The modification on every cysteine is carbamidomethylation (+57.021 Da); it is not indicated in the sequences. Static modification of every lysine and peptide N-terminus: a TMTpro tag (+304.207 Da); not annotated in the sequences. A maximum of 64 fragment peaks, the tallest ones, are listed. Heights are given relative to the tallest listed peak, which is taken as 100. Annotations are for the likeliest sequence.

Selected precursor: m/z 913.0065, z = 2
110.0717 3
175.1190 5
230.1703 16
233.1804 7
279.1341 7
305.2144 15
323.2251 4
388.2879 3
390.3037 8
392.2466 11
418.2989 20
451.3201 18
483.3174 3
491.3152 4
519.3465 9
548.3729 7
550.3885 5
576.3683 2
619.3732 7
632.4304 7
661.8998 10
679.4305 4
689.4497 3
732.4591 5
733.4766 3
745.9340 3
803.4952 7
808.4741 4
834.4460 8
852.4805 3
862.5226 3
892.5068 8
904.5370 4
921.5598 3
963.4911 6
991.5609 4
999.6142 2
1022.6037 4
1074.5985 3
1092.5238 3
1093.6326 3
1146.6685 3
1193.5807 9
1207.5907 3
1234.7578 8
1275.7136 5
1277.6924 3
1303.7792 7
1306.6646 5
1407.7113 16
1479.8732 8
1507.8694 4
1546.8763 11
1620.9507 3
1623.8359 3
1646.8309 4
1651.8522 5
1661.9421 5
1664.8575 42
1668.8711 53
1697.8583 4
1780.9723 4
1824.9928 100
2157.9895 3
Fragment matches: 279.1341 [y2+], 305.2144 [cleaved tag], 390.3037 [a1+], 418.2989 [b1+], 519.3465 [b2+], 632.4304 [b3+], 733.4766 [b4+], 834.4460 [y7+], 862.5226 [b5+], 963.4911 [y8+], 991.5609 [b6+], 1074.5985 [b7-H2O+], 1092.5238 [y9+], 1193.5807 [y10+], 1277.6924 [b9+], 1306.6646 [y11+], 1407.7113 [y12+], 1546.8763 [b11+], 1824.9928 [precursor+]
Candidates, best first:
1. LTITEETANIRPY, confident, 99%
Molecular formula: C75[13C]7H134N18[15N]2O26
Theoretical neutral mass: 1823.9954 Da
Error: +1.7 ppm
Bonds covered: 8 of 12
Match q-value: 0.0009
Organism: Python bivittatus
Specificity: one end was not made by the enzyme

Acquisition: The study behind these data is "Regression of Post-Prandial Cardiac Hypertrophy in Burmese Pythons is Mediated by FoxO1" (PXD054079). Species of origin: Python bivittatus. Sample conditions: material: heart ventricle tissue; mixed: pooled feeding timepoints (TMT multiplex). The peptides result from digestion with trypsin. Instrument | Q Exactive HF-X. The software merged each recognised isotope cluster into one peak at charge 1.